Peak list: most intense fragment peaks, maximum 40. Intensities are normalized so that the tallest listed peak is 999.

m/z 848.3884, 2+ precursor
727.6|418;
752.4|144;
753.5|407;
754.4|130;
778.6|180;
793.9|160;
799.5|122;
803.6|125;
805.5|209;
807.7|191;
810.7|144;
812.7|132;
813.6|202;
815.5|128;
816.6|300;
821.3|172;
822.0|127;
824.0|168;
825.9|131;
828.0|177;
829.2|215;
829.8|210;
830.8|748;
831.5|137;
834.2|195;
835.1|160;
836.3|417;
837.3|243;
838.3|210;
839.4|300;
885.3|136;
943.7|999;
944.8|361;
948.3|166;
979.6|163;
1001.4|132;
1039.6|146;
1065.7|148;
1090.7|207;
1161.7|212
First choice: LEYEAM(+15.99)PEWQLDR (prob. 90%)
Elemental formula: C75H110N18O25S | Calculated mass: 1694.7610 Da | Precursor mass error: +0.7 ppm | Matched intensity: 34% | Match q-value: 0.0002 | Protein's organism: Selaginella moellendorffii | Residues the ladder does not order: L1-E2, Y3-E4, P7-E8, W9-R13
Fragment ions:
943.7  y7
1090.7  y8
1161.7  y9
727.6  y11^2+
753.5  b6
979.6  b8
839.4  parent-H2O^2+
754.4  b6 M+1
944.8  y7 M+1

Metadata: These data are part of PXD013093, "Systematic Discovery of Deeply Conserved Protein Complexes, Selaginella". The biological material was derived from Selaginella moellendorffii. Recorded for this sample: run type: fraction series; material: green tissue; extract: native protein extract, size exclusion chromatography; fraction: SEC fraction 12. The peptides result from digestion with trypsin. Spectra were acquired on Orbitrap Fusion Lumos. Expect fragment mass errors of up to 0.5 m/z.